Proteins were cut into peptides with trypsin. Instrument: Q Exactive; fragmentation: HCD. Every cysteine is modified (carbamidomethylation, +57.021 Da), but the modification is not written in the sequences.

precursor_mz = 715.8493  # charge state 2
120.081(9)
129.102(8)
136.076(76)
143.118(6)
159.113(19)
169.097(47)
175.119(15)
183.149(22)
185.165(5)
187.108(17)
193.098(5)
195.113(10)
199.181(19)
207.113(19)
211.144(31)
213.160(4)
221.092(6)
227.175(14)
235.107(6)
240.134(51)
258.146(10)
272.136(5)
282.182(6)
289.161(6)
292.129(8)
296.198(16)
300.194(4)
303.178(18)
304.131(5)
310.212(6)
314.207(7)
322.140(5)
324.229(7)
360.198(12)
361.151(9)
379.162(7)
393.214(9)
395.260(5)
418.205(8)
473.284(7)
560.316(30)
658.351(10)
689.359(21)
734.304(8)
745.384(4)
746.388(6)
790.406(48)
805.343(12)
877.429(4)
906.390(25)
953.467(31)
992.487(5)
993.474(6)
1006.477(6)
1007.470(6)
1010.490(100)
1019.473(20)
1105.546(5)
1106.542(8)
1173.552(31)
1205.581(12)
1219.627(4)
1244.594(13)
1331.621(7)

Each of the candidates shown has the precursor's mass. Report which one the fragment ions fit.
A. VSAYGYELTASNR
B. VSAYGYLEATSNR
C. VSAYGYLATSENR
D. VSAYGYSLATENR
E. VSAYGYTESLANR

Option E.

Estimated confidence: 99%
Identified fragments: {"Y immonium": 136.076, "a2": 159.113, "b2-H2O": 169.097, "y1": 175.119, "b2": 187.108, "int(YG-CO)": 193.098, "int(AY-CO)": 207.113, "int(YG)": 221.092, "int(AY)": 235.107, "b3-H2O": 240.134, "b3": 258.146, "y2-NH3": 272.136, "y2": 289.161, "int(AYG)": 292.129, "int(SAY-H2O)": 304.131, "int(SAY)": 322.140, "y3": 360.198, "int(SAYG)": 379.162, "y4": 473.284, "y5": 560.316, "y6": 689.359, "y7": 790.406, "y8": 953.467, "y9-H2O": 992.487, "y9-NH3": 993.474, "y9": 1010.490, "y10": 1173.552, "y11": 1244.594, "y12": 1331.621}